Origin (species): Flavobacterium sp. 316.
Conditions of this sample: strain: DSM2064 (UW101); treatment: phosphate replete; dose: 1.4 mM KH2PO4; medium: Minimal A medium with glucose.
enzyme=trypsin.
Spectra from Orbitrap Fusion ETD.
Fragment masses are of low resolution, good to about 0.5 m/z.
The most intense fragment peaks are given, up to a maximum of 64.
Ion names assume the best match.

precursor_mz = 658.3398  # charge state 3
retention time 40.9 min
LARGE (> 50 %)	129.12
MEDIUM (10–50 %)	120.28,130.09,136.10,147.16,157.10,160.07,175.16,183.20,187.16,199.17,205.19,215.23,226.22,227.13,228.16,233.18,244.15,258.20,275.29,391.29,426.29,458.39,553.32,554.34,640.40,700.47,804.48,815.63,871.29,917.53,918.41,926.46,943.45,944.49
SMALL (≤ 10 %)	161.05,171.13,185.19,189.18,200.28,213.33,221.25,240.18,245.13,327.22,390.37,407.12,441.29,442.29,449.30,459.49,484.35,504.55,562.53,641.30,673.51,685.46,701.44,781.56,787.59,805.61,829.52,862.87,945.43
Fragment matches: y1-H2O at 129.12 | imm(Y) at 136.10 | y2 at 275.29 | a2 at 205.19 | y1 at 147.16 | y7 at 943.45 | b8 at 917.53 | b2 at 233.18 | y5 at 700.47 | y4 at 553.32 | y2-NH3 at 258.20 | y14^2 at 871.29 | b7 at 804.48 | y7-NH3 at 926.46 | y3 at 390.37 | y5 isotope at 701.44 | y6 at 829.52 | b4 at 449.30 | b7 isotope at 805.61
Ranked matches:
  MTSEKLNLINEFYDKK	very high
Formula: C88H141N21O28S | Calculated monoisotopic mass: 1971.9976 Da | Backbone bonds with an ion: 11 of 15 | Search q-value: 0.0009 | From protein: Putative secreted protein (NU08_4212, A0A444VTL4) | Protein positions: 504-519 | Measured neutral mass: 1971.998 Da